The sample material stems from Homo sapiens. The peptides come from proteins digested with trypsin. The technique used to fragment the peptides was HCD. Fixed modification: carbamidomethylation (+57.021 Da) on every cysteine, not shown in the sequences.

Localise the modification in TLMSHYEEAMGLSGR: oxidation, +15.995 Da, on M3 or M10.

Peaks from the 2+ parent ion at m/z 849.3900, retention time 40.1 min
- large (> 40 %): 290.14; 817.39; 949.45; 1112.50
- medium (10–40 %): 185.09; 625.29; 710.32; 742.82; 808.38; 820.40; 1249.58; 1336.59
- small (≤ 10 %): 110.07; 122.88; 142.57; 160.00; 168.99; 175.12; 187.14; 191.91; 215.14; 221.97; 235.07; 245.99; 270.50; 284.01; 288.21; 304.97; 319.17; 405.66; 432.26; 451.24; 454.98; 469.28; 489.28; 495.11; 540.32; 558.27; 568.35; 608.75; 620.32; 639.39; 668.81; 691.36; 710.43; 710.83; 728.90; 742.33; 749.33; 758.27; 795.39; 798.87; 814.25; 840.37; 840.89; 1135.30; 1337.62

Placement on M3 fits y(11)(2+) at 625.29, y(9) at 949.45 and y(10) at 1112.50; placement on M10 does not. M3 carries the modification: TLM[Oxidation]SHYEEAMGLSGR.

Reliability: confident
Fragment assignments:
175.12: y(1)
319.17: y(3)
432.26: y(4)
489.28: y(5)
620.32: y(6)
691.36: y(7)
820.40: y(8)
949.45: y(9)
1112.50: y(10)
1249.58: y(11)
625.29: y(11)(2+)
1336.59: y(12)
668.81: y(12)(2+)
742.33: y(13)(2+)
798.87: y(14)(2+)
215.14: b(2)
749.33: b(6)
187.14: a(2)
817.39: precursor-CH4SO(2+)
235.07: int. M[Oxidation]S
110.07: immonium H